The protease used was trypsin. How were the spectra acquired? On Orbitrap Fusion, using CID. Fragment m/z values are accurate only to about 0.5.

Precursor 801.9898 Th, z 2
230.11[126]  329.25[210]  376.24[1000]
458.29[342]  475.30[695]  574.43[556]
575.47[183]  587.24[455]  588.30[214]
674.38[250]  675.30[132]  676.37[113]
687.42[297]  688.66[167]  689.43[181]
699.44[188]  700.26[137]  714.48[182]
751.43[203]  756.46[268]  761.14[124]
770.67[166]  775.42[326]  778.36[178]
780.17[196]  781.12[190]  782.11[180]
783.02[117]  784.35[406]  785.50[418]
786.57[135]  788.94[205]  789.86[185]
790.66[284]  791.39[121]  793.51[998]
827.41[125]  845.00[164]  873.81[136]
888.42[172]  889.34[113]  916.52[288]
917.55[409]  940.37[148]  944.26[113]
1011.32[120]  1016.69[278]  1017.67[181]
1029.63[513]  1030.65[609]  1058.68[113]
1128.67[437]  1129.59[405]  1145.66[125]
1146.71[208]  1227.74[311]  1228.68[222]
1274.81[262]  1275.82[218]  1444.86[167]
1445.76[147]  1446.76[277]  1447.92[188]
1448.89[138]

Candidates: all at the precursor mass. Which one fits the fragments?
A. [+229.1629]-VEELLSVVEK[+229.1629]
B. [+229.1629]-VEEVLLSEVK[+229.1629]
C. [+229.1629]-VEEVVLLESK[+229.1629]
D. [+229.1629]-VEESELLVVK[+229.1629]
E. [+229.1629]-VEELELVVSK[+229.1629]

Select D ([+229.1629]-VEESELLVVK[+229.1629]). How many b and y ions match? 10 for A, 11 for B, 11 for C, 15 for D and 9 for E.

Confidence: 0.99
Assigned peaks: 329.25 b1, 376.24 y1, 458.29 b2, 475.30 y2, 574.43 y3, 575.47 y3 M+1, 587.24 b3, 588.30 b3 M+1, 674.38 b4, 675.30 b4 M+1, 687.42 y4, 785.50 b5-18, 786.57 b5-18 M+1, 916.52 b6, 1016.69 y7, 1017.67 y7 M+1, 1029.63 b7, 1128.67 b8, 1145.66 y8, 1227.74 b9, 1228.68 b9 M+1, 1274.81 y9, 1275.82 y9 M+1